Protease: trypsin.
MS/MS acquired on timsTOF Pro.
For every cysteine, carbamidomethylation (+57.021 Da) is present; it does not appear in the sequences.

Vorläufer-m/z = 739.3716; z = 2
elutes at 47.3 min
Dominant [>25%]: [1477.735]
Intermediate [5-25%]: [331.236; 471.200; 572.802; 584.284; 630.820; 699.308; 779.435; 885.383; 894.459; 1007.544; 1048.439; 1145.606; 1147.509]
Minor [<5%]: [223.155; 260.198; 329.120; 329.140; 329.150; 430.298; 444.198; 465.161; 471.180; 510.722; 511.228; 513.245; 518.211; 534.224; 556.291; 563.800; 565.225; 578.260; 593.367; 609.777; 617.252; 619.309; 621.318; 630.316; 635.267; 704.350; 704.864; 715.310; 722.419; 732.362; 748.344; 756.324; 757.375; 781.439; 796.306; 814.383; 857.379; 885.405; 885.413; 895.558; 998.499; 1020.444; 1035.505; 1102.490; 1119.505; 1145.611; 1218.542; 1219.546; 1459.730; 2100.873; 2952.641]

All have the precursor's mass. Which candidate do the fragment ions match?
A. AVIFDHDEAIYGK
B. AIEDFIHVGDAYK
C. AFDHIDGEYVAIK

C, namely AFDHIDGEYVAIK.

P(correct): 99%
Interpreted peaks: 1477.74 = parent; 885.38 = b8; 894.46 = y8; 1048.44 = b9; 699.31 = b6; 572.80 = y10^2; 471.20 = b4; 1147.51 = b10; 584.28 = b5; 1007.54 = y9; 779.44 = y7; 331.24 = y3; 556.29 = a5; 857.38 = a8; 1219.55 = b11+i; 1218.54 = b11; 630.32 = y11^2; 430.30 = y4; 756.32 = b7; 465.16 = DGEY internal; 621.32 = y11-H2O^2; 593.37 = y5; 609.78 = b11^2; 260.20 = y2; 722.42 = y6; 1020.44 = a9; 563.80 = y10-H2O^2; 513.25 = FDHI internal